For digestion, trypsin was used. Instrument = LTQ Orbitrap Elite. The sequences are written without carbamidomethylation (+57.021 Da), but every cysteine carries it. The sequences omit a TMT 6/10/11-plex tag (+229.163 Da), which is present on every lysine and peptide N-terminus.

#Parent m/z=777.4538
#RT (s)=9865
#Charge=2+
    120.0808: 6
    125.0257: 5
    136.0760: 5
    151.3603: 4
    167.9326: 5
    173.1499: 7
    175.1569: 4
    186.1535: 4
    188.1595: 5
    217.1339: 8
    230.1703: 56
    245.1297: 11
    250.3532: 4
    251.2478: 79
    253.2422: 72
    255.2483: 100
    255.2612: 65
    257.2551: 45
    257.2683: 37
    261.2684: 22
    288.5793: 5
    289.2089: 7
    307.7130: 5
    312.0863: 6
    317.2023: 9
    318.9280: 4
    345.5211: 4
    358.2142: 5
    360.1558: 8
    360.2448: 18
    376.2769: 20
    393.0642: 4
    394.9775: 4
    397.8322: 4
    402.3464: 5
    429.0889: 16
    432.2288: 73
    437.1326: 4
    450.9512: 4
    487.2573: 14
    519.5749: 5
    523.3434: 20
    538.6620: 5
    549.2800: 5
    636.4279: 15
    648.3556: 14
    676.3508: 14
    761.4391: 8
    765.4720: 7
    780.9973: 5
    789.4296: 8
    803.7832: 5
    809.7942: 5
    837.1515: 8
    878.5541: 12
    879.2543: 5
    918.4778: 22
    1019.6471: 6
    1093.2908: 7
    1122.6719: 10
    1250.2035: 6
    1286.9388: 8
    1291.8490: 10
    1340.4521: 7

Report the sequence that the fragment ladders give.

The precursor has m/z 777.4538 and charge 2+, which gives a neutral mass of 1552.893 Da.

y series from the C-terminal end, starting value H2O + H+ (19.018):
y1 376.2769: +357.2591 = K(+229.16)
y2 523.3434: +147.0665 = F
y3 636.4279: +113.0845 = L/I
y4 765.4720: +129.0441 = E
y5 878.5541: +113.0821 = L/I
y7 1122.6719: +244.1178 = a gap (could be F + P, or L/I + M, in either order)
The last y ion falls 431.23 short of MH+, which corresponds to a gap (could be A + M, or D + S, after taking off the terminal +229.16, in either order)

For the b series, read from the N-terminus and start from a proton (1.007):
b1 317.2023: +316.1950 = S with the terminal +229.16
b2 432.2288: +115.0265 = D
b4 676.3508: +244.1220 = a gap (could be F + P, or L/I + M, in either order)
b5 789.4296: +113.0788 = L/I
b6 918.4778: +129.0482 = E
What is left from the last b ion to MH+ less water: 617.41 = a gap (residues unknown)

What the steps support is SD<244.1220>LELFK; they leave the rest open. L = Leu or Ile.

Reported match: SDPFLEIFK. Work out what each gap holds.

The gap of 244.1220 is PF, calculated 244.121.
The whole peptide comes to 1552.891 Da, against 1552.893 measured.

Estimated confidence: 0.99
Fragment assignments:
- 432.2288: b2
- 230.1703: intact tag
- 918.4778: b6
- 523.3434: y2
- 376.2769: y1
- 636.4279: y3
- 648.3556: a4
- 676.3508: b4
- 487.2573: internal PFLE
- 878.5541: y5
- 1122.6719: y7
- 317.2023: b1
- 789.4296: b5
- 360.1558: internal DPF
- 761.4391: a5
- 765.4720: y4
- 289.2089: a1
- 120.0808: F immonium
- 358.2142: internal PFL